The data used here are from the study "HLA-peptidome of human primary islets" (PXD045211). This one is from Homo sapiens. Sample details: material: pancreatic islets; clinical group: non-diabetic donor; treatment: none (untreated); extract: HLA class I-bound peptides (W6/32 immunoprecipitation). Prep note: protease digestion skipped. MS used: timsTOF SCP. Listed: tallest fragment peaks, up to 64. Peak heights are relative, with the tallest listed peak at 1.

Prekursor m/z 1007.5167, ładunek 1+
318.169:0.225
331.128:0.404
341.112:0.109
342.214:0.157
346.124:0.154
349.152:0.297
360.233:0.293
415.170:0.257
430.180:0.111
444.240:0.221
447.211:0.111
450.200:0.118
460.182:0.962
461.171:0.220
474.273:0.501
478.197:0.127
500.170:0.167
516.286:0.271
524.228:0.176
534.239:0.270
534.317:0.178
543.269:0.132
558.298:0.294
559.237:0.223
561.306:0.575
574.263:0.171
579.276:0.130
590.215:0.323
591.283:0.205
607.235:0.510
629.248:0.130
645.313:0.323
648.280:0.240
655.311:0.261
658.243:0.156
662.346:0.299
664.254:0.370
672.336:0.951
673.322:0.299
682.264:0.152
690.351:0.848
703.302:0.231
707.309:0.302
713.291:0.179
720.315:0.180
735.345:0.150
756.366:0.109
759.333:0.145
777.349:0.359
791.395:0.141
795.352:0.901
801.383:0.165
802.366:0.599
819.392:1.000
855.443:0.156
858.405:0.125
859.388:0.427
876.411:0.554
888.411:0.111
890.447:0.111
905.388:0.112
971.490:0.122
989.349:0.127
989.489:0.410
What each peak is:
819.392 → b7
672.336 → b6-H2O
795.352 → y7
690.351 → b6
802.366 → b7-NH3
561.306 → b5
876.411 → b8
474.273 → b4
859.388 → b8-NH3
989.489 → prec-H2O
331.128 → NSE internal
777.349 → y7-H2O
662.346 → a6
673.322 → b6-NH3
349.152 → FNS internal
360.233 → b3
534.239 → y5
648.280 → y6
318.169 → y3
801.383 → b7-H2O
346.124 → SEE internal
791.395 → a7
478.197 → FNSE internal
858.405 → b8-H2O
890.447 → y8-H2O
447.211 → y4
First choice: VLFNSEEGI
Estimated confidence: 99%
Alternatives: none
Mods: none; Molecular formula: C45H70N10O16; Monoisotopic mass: 1006.4971 Da; Bond coverage: 7 of 8; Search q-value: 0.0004; Protein match: Asparagine synthetase [glutamine-hydrolyzing] (ASNS, P08243); Location: 313-321; Protein's organism: Homo sapiens; Order not shown by the fragments: V1-L2